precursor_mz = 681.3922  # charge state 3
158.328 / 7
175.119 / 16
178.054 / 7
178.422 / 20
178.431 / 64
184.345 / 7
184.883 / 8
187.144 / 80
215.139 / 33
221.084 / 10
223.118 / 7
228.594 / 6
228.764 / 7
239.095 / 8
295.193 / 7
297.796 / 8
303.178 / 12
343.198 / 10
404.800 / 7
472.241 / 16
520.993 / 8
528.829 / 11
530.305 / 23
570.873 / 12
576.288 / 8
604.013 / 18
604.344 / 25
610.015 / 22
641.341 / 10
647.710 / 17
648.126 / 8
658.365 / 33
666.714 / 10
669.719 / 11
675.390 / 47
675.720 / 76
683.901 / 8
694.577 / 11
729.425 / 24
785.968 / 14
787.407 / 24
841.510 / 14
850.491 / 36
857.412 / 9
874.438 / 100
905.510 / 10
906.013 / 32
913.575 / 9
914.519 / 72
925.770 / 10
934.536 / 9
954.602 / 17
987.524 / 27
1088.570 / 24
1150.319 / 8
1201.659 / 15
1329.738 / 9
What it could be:
1) TLQELKKLTISEQNIQR: very strong
Chemical formula: C88H156N26O29; Precursor error: +0.8 ppm; Share of listed intensity explained: 72%; Bond coverage: 15 of 16; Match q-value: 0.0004; Taxon: Homo sapiens
Fragment matches:
158.328 / 7 [?]
175.119 / 16 [y1]
178.054 / 7 [?]
178.422 / 20 [?]
178.431 / 64 [?]
184.345 / 7 [?]
184.883 / 8 [?]
187.144 / 80 [a2]
215.139 / 33 [b2]
221.084 / 10 [?]
223.118 / 7 [?]
228.594 / 6 [?]
228.764 / 7 [?]
239.095 / 8 [?]
295.193 / 7 [?]
297.796 / 8 [?]
303.178 / 12 [y2]
343.198 / 10 [b3]
404.800 / 7 [?]
472.241 / 16 [b4]
520.993 / 8 [?]
528.829 / 11 [?]
530.305 / 23 [y4]
570.873 / 12 [?]
576.288 / 8 [?]
604.013 / 18 [?]
604.344 / 25 [?]
610.015 / 22 [y15^3]
641.341 / 10 [y5-NH3]
647.710 / 17 [y16^3]
648.126 / 8 [?]
658.365 / 33 [y5]
666.714 / 10 [?]
669.719 / 11 [?]
675.390 / 47 [precursor-H2O^3]
675.720 / 76 [precursor-NH3^3]
683.901 / 8 [b12-H2O^2]
694.577 / 11 [?]
729.425 / 24 [y12^2]
785.968 / 14 [y13^2]
787.407 / 24 [y6]
841.510 / 14 [b7]
850.491 / 36 [y14^2]
857.412 / 9 [y7-NH3]
874.438 / 100 [y7]
905.510 / 10 [y15-H2O^2]
906.013 / 32 [y15-NH3^2]
913.575 / 9 [?]
914.519 / 72 [y15^2]
925.770 / 10 [?]
934.536 / 9 [b16^2]
954.602 / 17 [b8]
987.524 / 27 [y8]
1088.570 / 24 [y9]
1150.319 / 8 [?]
1201.659 / 15 [y10]
1329.738 / 9 [y11]

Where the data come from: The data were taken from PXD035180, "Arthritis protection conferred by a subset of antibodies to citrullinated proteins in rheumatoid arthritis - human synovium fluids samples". Material from Homo sapiens was analysed. Experimental condition: material: synovial fluid, immunoprecipitated; clinical group: rheumatoid arthritis. Proteins were digested with trypsin. Run on Orbitrap Fusion Lumos, fragmented with HCD.